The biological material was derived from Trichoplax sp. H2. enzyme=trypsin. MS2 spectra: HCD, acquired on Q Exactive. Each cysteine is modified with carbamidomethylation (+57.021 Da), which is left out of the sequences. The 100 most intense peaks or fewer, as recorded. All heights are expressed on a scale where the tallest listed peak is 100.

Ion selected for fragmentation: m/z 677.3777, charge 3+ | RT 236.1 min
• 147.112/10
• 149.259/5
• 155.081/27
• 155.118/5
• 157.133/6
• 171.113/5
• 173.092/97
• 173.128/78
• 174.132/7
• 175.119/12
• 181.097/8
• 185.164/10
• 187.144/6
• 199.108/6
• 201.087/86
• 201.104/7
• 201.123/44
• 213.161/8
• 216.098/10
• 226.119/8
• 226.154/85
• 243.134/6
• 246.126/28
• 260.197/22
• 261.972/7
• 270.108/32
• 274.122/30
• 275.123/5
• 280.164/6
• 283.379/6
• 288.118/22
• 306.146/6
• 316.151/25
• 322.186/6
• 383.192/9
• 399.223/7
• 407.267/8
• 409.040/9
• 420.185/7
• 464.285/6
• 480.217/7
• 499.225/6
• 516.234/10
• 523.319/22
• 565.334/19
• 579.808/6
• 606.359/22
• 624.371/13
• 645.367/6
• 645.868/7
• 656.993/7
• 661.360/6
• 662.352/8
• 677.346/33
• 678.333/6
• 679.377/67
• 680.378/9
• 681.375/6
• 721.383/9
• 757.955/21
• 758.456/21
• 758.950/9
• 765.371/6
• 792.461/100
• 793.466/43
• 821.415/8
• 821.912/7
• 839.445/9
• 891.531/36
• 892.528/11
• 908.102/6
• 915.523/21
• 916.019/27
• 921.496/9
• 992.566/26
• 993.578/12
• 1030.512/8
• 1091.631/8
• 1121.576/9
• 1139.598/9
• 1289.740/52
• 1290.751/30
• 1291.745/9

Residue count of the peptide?
Peptide length = 19 residues.

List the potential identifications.
AESLDPKPTVTVINTGFLK
Confidence: 0.99

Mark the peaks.
mz,ion
792.461,y(7)
173.092,a(2)
201.087,b(2)
226.154,PK internal
173.128,SL-28 internal
679.377,y(6)
1289.740,y(12)
201.123,SL internal
793.466,y(7) iso1
891.531,y(8)
270.108,b(3)-18
1290.751,y(12) iso1
916.019,y(17)(2+) iso1
992.566,y(9)
316.151,SLD internal
288.118,b(3)
260.197,y(2)
915.523,y(17)(2+)
757.955,y(14)(2+)
758.456,y(14)(2+) iso1
565.334,y(5)
624.371,PKPTVT internal
993.578,y(9) iso1
892.528,y(8) iso1
216.098,NT internal
516.234,b(5)
147.112,y(1)
185.164,VI-28 internal
1291.745,y(12) iso2
383.192,b(4)-18
1121.576,b(11)-18
1139.598,b(11)
680.378,y(6) iso1
213.161,VI internal
662.352,y(6)-17
1091.631,y(10)
407.267,y(3)
821.415,b(8)-17
181.097,PT-18 internal
399.223,PTVT internal
174.132,SL-28 internal iso1
645.868,y(12)(2+) iso1
420.185,NTGF internal
464.285,y(4)
199.108,PT internal
661.360,y(6)-18
306.146,TGF internal
645.367,y(12)(2+)
171.113,PT-28 internal